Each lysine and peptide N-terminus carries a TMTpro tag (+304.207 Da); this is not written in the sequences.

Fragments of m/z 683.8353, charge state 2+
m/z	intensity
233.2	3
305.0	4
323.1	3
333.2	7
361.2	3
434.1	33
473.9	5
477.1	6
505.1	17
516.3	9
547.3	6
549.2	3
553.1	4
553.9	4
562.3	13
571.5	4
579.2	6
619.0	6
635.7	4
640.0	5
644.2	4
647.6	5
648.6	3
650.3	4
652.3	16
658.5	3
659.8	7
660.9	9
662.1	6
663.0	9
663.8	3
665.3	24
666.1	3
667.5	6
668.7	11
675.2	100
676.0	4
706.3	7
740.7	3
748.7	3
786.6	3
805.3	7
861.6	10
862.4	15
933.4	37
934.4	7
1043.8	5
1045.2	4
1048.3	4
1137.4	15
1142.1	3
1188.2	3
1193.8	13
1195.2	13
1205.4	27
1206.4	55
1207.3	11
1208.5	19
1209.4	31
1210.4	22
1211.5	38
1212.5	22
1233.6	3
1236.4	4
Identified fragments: 547.3 (y5); 805.3 (y9); 862.4 (y10); 933.4 (y11); 434.1 (b1); 505.1 (b2); 562.3 (b3); 706.3 (b5); 1048.3 (b9); 644.2 (y7-NH3); 477.1 (a2); 675.2 (prec-H2O^2+)
Putative peptide: EAGGSGGNNGSR
How sure: confident, 99%
Mods: only the fixed ones
Molecular formula: C46[13C]7H88N18[15N]2O22
Theoretical neutral mass: 1365.6558 Da
Protein match: Nucleus accumbens-associated protein 1 (Nacc1, Q7TSZ8)
Position in protein: 191-202
Organism: Mus musculus
Observed mass: 1365.656 Da

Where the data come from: Source organism: Mus musculus. Cell lysates immunoprecipitated with anti-RNAPII (8WG16) or IgG, on-bead trypsin/LysC digestion, TMTpro labelling, pooled, high-pH reversed-phase fractionation into 4 fractions plus unfractionated; nanoAcquity LC on Orbitrap Fusion Lumos. Sample conditions: strain: E14 embryonic stem cells, DPY30-mAID; material: cells; extract: immunoprecipitate; mixed conditions: vehicle (DMSO) 0 h and auxin 8 h; anti-RNA polymerase II and IgG control pull-downs. The protease here was trypsin. Data were collected with CID fragmentation on Orbitrap Fusion Lumos. Fragment masses are of low resolution, good to about 0.5 m/z.